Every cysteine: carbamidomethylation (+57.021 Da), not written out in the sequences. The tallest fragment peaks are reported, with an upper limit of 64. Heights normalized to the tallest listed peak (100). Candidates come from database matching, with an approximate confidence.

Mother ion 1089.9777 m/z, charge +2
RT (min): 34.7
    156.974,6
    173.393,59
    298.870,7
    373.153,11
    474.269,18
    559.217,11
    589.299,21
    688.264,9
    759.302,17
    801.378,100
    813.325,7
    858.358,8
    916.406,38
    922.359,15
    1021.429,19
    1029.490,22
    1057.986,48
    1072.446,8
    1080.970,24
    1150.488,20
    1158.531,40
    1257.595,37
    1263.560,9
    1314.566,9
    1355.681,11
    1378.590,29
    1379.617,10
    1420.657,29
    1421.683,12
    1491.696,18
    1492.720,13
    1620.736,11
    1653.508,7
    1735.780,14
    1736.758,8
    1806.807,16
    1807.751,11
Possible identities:
1. M[Oxidation]PGAADEAYVEIDPDN[Deamidated]GEIR: 65%
2. MP[Oxidation]GAADEAYVEIDPDN[Deamidated]GEIR: 35%
The peaks do not settle the modification site.
Protein match: Transcription termination/antitermination protein NusA (nusA, A0A0D8FWS4)
Position in protein: 41-60
Protein's organism: Ferrimicrobium acidiphilum
Observed mass: 2177.941 Da
Peak labels (top candidate): y(4) (474.269); y(5) (589.299); y(7) (801.378); y(8) (916.406); y(9) (1029.490); y(10) (1158.531); y(11) (1257.595); y(12) (1420.657); y(13) (1491.696); y(14) (1620.736); y(15) (1735.780); y(16) (1806.807); b(4) (373.153); b(6) (559.217); b(7) (688.264); b(8) (759.302); b(9) (922.359); b(10) (1021.429); b(11) (1150.488); b(12) (1263.560); b(13) (1378.590); precursor-CH4SO(2+) (1057.986); precursor-H2O(2+) (1080.970)

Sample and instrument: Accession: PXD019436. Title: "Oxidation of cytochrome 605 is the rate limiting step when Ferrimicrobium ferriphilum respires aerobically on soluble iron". In terms of species, the sample is from Ferrimicrobium acidiphilum DSM 19497. Sample conditions: run type: fraction series; strain: DSM 19497; material: cells; fraction: basic reverse phase fraction 02. Protein digestion was performed with trypsin. Acquisition: HCD on Orbitrap Fusion.